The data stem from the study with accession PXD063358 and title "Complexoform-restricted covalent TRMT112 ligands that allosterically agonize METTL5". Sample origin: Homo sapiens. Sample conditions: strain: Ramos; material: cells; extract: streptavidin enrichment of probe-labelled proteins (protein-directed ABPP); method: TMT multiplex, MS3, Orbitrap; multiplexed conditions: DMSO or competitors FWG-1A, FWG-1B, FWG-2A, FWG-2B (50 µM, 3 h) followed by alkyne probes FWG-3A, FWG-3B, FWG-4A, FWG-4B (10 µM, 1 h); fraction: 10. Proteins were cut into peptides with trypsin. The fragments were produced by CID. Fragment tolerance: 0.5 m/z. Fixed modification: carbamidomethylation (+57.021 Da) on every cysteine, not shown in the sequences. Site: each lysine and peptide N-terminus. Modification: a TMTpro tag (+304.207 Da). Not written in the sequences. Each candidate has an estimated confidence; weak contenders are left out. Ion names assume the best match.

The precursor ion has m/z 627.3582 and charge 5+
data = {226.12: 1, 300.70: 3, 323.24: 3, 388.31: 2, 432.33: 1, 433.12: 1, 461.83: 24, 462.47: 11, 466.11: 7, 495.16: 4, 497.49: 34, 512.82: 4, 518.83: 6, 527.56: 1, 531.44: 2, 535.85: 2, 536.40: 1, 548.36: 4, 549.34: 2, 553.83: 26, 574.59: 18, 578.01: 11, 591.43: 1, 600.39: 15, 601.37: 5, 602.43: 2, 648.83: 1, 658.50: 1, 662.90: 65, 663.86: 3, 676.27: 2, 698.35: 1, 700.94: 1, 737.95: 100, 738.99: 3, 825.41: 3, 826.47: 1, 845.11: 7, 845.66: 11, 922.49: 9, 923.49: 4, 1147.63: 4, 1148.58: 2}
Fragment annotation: {"y(6)++": 300.70, "y(9)++ or b(5)-H2O++": 461.83, "y(10)++": 497.49, "b(13)+++": 518.83, "y(12)++ or y(15)-NH3+++": 574.59, "y(6)+": 600.39, "y(6)+ M+1": 601.37, "b(14)+++": 662.90, "b(17)+++": 737.95, "y(9)+": 922.49, "y(12)+": 1147.63, "y(12)+ M+1": 1148.58}
Leading candidate: RRPEPAGGGNVSAKPGAPPQPAVSAR [good]
Monoisotopic mass: 3131.7561 Da
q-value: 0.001
Species: Homo sapiens
Precursor neutral mass: 3131.755 Da
Order not shown by the fragments: R1-A13, P15-G16, P18-Q20, P21-R26